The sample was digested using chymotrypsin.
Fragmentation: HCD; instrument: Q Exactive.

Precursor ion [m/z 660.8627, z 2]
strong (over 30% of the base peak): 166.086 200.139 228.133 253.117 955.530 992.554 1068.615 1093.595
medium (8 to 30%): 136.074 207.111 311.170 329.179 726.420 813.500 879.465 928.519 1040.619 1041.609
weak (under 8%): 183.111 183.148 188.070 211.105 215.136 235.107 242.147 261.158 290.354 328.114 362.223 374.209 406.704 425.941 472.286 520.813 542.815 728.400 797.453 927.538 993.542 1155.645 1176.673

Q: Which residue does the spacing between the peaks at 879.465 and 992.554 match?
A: With a residue mass of 113.084, leucine or isoleucine (L/I) matches the gap of 113.089.

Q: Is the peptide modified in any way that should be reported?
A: No, nothing to report.

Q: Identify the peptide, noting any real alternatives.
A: NLTLQRATGISF - 99%

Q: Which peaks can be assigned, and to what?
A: 166.086 = y1 | 200.139 = a2 | 211.105 = b2-NH3 | 215.136 = internal-LT | 228.133 = b2 | 235.107 = y2-H2O | 242.147 = internal-LQ | 253.117 = y2 | 311.170 = b3-H2O | 329.179 = b3 | 726.420 = b6 | 797.453 = b7 | 879.465 = y8 | 927.538 = a9 | 955.530 = b9 | 992.554 = y9 | 1040.619 = a10 | 1068.615 = b10 | 1093.595 = y10 | 1155.645 = b11

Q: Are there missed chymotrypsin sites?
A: 2, on the C-terminal side of L2 and L4.

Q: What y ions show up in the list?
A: y1, y2, y8, y9 and y10.

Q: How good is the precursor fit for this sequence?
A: The calculated m/z comes out at 660.8672, for an error of -6.7 ppm.

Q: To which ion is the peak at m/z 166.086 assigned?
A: The m/z 166.086 peak is y1, meaning the last residue (F), charge 1+.